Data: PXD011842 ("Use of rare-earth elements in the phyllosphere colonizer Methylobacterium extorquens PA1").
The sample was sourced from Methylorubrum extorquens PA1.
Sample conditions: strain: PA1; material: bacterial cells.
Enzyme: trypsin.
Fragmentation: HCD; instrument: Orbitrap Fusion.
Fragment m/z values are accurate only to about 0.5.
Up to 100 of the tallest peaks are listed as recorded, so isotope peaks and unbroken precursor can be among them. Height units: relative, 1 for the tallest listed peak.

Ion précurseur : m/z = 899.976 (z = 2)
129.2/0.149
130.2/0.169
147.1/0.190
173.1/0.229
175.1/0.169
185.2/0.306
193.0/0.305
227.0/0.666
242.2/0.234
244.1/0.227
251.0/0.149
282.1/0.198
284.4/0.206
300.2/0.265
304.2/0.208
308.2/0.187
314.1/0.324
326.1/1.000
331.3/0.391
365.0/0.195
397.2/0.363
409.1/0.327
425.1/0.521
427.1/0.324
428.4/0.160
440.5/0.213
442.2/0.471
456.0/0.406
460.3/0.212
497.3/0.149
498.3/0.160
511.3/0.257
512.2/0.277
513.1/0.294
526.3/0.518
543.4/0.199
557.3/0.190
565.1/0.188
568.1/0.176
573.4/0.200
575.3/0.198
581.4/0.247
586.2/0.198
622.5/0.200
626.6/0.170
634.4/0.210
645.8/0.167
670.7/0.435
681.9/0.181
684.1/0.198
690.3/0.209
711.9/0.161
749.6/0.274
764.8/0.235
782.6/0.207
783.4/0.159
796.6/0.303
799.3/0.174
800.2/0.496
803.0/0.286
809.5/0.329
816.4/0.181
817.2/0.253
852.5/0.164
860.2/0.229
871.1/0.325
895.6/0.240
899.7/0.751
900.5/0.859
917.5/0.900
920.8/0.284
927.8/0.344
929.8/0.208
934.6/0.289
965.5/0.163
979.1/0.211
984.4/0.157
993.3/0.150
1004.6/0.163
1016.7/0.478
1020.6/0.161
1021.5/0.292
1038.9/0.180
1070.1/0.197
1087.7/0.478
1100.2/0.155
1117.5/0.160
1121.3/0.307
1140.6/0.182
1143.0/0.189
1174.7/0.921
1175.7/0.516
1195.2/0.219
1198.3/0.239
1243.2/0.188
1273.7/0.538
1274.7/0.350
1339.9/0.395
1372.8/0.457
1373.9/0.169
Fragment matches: 147.1 [y1 +K], 331.3 [y3 +PS], 460.3 [y4 +E], 575.3 [y5 +D], 816.4 [y7 +QI], 917.5 [y8 +T], 1016.7 [y9 +V], 1087.7 [y10 +A], 1174.7 [y11 +S], 1273.7 [y12 +V], 1372.8 [y13 +V], 800.2 [y15(2+) +PE], 427.1 [b4], 526.3 [b5 +V], 1339.9 [b13], 129.2 [y1-18], 130.2 [y1-17], 557.3 [y5-18], 409.1 [b4-18], 173.1 [a2], 498.3 [a5], 1175.7 [y11+i], 1274.7 [y12+i], 1373.9 [y13+i]
ID: ISPEVVSAVTQIDEPSK
Reliability: very high
Molecular formula: C78H131N19O29
From protein: Lon protease (lon, A0AAX3WQH4)
Position in protein: 155-171
Protein's organism: Methylorubrum extorquens
Precursor neutral mass: 1797.937 Da